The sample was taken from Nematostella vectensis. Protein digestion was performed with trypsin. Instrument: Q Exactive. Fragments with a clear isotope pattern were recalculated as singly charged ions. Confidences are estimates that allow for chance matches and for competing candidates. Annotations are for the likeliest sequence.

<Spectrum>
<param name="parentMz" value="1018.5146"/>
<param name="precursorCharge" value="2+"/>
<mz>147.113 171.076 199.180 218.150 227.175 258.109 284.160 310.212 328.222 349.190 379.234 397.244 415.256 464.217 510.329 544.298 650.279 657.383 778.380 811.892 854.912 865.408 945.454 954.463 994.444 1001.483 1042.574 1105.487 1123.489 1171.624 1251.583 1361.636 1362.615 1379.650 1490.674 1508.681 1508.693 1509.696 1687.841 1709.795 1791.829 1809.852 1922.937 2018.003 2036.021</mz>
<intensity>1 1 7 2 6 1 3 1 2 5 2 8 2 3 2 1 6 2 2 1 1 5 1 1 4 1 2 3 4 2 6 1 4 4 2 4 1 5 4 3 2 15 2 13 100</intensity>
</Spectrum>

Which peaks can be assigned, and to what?
m/z 147.113: y1
m/z 199.180: a2
m/z 218.150: y2
m/z 227.175: b2
m/z 258.109: internal EQ
m/z 310.212: b3-H2O
m/z 328.222: b3
m/z 349.190: y3
m/z 397.244: b4-H2O
m/z 415.256: b4
m/z 464.217: y4
m/z 510.329: b5-H2O
m/z 650.279: y6
m/z 657.383: b6
m/z 778.380: y7
m/z 854.912: y15++
m/z 865.408: y8
m/z 945.454: b17++
m/z 994.444: y9
m/z 1042.574: b9
m/z 1105.487: y10-H2O
m/z 1123.489: y10
m/z 1171.624: b10
m/z 1251.583: y11
m/z 1361.636: y12-H2O
m/z 1362.615: y12-NH3
m/z 1379.650: y12
m/z 1490.674: y13-H2O
m/z 1508.693: y13
m/z 1687.841: b15
m/z 1791.829: y16-H2O
m/z 1809.852: y16
m/z 1922.937: y17
m/z 2036.021: p

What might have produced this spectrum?
1. IITSIEQKEESKGEDMAK (confidence 0.99)

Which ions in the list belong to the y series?
y1, y2, y3, y4, y6, y7, y8, y9, y10, y11, y12, y13, y15, y16 and y17.

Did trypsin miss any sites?
Uncut after K8 and K12; total 2.

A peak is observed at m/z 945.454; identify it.
Ion: b17++. m/z: 945.454. Corresponds to the first 17 residues (IITSIEQKEESKGEDMA), charge 2+.

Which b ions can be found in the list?
b2, b3, b4, b6, b9, b10, b15 and b17.